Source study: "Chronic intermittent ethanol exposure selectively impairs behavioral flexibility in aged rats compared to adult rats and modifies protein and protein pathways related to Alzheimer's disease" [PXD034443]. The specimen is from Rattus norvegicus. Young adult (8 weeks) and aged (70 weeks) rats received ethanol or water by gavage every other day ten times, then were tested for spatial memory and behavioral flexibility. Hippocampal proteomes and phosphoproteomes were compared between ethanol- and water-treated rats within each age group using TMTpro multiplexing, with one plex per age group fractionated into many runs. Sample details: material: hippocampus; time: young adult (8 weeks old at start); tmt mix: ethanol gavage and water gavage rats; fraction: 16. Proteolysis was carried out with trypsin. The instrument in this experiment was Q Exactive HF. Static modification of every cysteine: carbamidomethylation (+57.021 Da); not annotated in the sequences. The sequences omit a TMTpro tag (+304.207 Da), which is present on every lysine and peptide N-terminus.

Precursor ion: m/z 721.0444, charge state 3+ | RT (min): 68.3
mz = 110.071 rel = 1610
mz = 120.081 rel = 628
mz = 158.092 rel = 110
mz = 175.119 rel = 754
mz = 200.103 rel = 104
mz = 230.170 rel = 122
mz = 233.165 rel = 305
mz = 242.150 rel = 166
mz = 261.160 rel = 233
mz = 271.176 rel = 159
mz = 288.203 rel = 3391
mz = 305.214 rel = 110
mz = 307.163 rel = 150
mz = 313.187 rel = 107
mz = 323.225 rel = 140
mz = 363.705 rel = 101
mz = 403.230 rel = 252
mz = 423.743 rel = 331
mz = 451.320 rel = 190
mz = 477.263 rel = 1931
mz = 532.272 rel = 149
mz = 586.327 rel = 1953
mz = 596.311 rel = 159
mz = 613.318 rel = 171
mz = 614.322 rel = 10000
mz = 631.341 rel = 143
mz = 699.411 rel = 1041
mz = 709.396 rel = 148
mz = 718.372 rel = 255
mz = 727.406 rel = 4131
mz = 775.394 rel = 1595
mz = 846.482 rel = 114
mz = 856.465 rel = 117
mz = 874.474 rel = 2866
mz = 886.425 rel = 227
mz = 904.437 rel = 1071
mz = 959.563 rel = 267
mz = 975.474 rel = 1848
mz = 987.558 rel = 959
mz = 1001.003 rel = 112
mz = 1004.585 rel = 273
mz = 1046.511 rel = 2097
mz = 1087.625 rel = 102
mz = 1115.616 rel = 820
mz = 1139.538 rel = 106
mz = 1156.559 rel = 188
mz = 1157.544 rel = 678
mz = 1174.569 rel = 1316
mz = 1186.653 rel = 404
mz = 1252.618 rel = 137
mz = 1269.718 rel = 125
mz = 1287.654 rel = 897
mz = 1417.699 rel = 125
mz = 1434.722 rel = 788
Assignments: 110.071 imm(H) | 120.081 imm(F) | 158.092 y1-NH3 | 175.119 y1 | 200.103 int(QA) | 233.165 int(IF-CO) | 242.150 int(LQ) | 261.160 int(IF) | 271.176 y2-NH3 | 288.203 y2 | 305.214 tag ion | 313.187 int(LQA) | 403.230 y3 | 477.263 b2 | 532.272 y4 | 586.327 a3 | 596.311 b3-H2O | 614.322 b3 | 631.341 y5 | 699.411 a4 | 709.396 b4-H2O | 718.372 y6 | 727.406 b4 | 775.394 y7 | 846.482 a5 | 856.465 b5-H2O | 874.474 b5 | 886.425 y8-H2O | 904.437 y8 | 959.563 a6 | 975.474 y9 | 987.558 b6 | 1046.511 y10 | 1087.625 a7 | 1115.616 b7 | 1156.559 y11-H2O | 1157.544 y11-NH3 | 1174.569 y11 | 1186.653 b8 | 1287.654 y12 | 1417.699 y13-NH3 | 1434.722 y13
Interpretation: GDHIFLQAAEGSVEDIR [0.99]
Chemical formula: C88[13C]7H150N24[15N]2O31; Calculated mass: 2160.1136 Da; Explained intensity: 96%; Backbone bonds with an ion: 15 of 16